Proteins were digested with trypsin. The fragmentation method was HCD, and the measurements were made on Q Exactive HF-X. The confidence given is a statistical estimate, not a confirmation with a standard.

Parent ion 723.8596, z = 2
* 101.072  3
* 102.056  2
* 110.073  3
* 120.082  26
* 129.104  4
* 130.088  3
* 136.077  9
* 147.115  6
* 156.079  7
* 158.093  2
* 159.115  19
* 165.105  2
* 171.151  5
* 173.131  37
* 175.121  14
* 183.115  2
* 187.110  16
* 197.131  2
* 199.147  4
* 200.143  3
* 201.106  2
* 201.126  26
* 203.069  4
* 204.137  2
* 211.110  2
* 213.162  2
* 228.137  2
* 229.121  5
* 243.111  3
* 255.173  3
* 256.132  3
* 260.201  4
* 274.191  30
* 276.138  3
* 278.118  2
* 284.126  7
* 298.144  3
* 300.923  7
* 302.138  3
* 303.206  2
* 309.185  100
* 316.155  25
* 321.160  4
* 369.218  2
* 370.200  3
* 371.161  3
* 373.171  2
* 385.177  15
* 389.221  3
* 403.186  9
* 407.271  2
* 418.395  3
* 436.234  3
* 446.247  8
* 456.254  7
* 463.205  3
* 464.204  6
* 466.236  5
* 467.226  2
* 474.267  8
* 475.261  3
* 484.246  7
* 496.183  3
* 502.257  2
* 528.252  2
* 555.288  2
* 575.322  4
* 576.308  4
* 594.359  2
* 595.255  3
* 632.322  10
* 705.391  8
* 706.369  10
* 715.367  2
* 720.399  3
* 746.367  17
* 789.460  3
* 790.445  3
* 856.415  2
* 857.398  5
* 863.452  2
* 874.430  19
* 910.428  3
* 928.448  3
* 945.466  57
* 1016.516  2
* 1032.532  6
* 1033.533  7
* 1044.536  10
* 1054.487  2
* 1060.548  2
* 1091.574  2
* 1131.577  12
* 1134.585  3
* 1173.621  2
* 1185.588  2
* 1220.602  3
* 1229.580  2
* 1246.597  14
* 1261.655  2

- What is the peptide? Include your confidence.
  1. SLDSVAQNWGDVR	0.99

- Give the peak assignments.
  y1 175.121; y2 274.191; y3 389.221; y5 632.322; y6 746.367; y7 874.430; y8 945.466; y9 1044.536; y10 1131.577; y11 1246.597; b2 201.126; b3 316.155; b4 403.186; b5 502.257; y1-NH3 158.093; y7-H2O 856.415; y7-NH3 857.398; y8-NH3 928.448; y11-NH3 1229.580; b2-H2O 183.115; b3-H2O 298.144; b4-H2O 385.177; b5-H2O 484.246; b6-H2O 555.288; a2 173.131; internal SV-CO 159.115; internal SV 187.110; internal DS 203.069; internal LD 229.121; internal QN 243.111; internal DSV-H2O 284.126; internal DSV 302.138; imm(Q) 101.072

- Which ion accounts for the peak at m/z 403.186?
  m/z 403.186 represents b4, namely the first 4 residues (SLDS), charge 1+.

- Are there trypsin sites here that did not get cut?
  No site was missed.

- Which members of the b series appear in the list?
  b2, b3, b4 and b5.